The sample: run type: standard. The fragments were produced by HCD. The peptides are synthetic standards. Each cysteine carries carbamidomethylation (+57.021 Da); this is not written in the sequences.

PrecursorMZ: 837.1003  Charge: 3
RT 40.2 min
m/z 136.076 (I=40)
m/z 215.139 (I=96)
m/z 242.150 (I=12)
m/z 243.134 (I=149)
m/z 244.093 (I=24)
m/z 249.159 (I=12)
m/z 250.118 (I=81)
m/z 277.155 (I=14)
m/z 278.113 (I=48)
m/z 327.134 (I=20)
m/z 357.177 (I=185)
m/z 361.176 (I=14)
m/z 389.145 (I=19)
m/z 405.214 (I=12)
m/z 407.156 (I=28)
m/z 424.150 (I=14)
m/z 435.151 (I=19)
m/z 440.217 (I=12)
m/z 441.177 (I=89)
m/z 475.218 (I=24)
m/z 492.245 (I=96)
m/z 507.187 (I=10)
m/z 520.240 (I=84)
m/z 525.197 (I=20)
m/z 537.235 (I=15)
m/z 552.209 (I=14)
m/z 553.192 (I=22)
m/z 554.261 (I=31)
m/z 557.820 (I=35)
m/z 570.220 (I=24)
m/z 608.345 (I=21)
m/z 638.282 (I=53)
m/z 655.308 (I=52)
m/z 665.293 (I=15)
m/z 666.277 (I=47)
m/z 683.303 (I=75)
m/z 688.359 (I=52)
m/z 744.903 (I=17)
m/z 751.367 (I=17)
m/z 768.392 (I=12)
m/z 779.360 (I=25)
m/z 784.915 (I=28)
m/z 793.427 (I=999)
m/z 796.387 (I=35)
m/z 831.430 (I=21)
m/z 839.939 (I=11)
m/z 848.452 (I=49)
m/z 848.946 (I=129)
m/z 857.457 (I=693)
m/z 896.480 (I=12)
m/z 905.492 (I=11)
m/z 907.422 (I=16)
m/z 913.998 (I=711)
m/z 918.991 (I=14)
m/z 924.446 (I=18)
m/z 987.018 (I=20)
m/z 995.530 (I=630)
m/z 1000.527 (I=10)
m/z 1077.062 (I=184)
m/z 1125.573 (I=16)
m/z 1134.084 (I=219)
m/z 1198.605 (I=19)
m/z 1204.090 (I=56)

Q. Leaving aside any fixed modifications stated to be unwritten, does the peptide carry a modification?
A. Nope.

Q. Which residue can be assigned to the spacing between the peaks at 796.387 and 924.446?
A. Peak-to-peak difference 128.059; matches glutamine (Q), residue mass 128.059.

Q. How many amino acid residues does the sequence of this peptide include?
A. Peptide length = 21 residues.

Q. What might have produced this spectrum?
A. LENYYIQPICTPSRSQLLTGR
Confidence: 99%

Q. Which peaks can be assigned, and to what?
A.
ion	m/z
y(10)++	557.820
y(11)++	608.345
y(12)++	688.359
y(13)++	744.903
y(14)++	793.427
y(15)++	857.457
y(16)++	913.998
y(17)++	995.530
y(18)++	1077.062
y(19)++	1134.084
y(20)++	1198.605
b(2)	243.134
b(3)	357.177
b(4)	520.240
b(5)	683.303
b(6)	796.387
b(7)	924.446
y(14)-NH3++	784.915
y(15)-H2O++	848.452
y(15)-NH3++	848.946
y(16)-NH3++	905.492
y(17)-NH3++	987.018
y(19)-NH3++	1125.573
b(5)-H2O	665.293
b(5)-NH3	666.277
b(6)-NH3	779.360
b(7)-NH3	907.422
a(2)	215.139
a(4)	492.245
a(5)	655.308
a(6)	768.392
p-NH3+++	831.430
IQ internal	242.150
EN internal	244.093
YI-CO internal	249.159
NY-CO internal	250.118
YI internal	277.155
NY internal	278.113
YY internal	327.134
ENY-H2O internal	389.145
YIQ internal	405.214
ENY internal	407.156
YYI internal	440.217
NYY internal	441.177
NYYI internal	554.261
ENYY internal	570.220
immonium Y	136.076

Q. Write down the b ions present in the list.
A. b2, b3, b4, b5, b6 and b7.

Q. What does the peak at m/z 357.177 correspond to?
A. m/z 357.177 is labelled b(3), which refers to the first 3 residues (LEN), charge 1+.